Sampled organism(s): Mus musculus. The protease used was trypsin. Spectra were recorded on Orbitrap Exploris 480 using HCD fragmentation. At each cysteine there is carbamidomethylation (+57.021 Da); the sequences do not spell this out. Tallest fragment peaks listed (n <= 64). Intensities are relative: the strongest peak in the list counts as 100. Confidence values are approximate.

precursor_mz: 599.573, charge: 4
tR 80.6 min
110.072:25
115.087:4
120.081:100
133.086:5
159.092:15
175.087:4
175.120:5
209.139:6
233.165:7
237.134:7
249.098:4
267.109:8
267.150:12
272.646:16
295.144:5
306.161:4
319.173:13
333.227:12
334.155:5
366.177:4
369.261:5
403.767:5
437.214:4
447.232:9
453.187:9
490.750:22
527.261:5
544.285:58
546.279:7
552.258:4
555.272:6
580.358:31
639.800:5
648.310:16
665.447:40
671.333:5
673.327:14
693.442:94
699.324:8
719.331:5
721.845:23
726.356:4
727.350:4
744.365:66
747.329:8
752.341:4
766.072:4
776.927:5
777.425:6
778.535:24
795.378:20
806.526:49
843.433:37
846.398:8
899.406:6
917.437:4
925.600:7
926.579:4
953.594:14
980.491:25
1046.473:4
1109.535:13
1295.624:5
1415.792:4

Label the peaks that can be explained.
110.072 is imm(H), 120.081 is imm(F), 159.092 is imm(W), 175.120 is y1, 209.139 is internal-HV-CO, 237.134 is internal-HV, 249.098 is internal-EH-H2O, 267.109 is internal-EH, 267.150 is internal-FF-CO, 272.646 is y5(2+), 295.144 is internal-FF, 306.161 is internal-FW-CO, 319.173 is y3, 334.155 is internal-FW, 366.177 is internal-EHV, 369.261 is b3, 403.767 is b8(2+), 437.214 is internal-EHVA, 447.232 is y4, 453.187 is internal-WEH, 490.750 is y9(2+), 527.261 is y5-NH3, 544.285 is y5, 552.258 is internal-WEHV, 555.272 is y10(2+), 580.358 is b6, 639.800 is y11-NH3(2+), 648.310 is y11(2+), 665.447 is a7, 673.327 is y6, 693.442 is b7, 721.845 is y12(2+), 726.356 is y7-H2O, 744.365 is y7, 766.072 is y20(3+), 776.927 is b13(2+), 777.425 is b13(2+) M+1, 778.535 is a8, 795.378 is y13(2+), 806.526 is b8, 843.433 is y8, 925.600 is a9, 953.594 is b9, 980.491 is y9, 1109.535 is y10, 1295.624 is y11, 1415.792 is b12

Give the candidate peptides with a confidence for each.
1) VLRPGGLLFFWEHVAEPQGSR [confident, 99%]

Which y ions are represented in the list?
y1, y3, y4, y5, y6, y7, y8, y9, y10, y11, y12, y13 and y20.

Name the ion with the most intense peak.
The ion imm(F) accounts for m/z 120.081: the immonium ion of phenylalanine.

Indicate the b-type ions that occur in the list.
b3, b6, b7, b8, b9, b12 and b13.

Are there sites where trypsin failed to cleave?
The peptide contains none.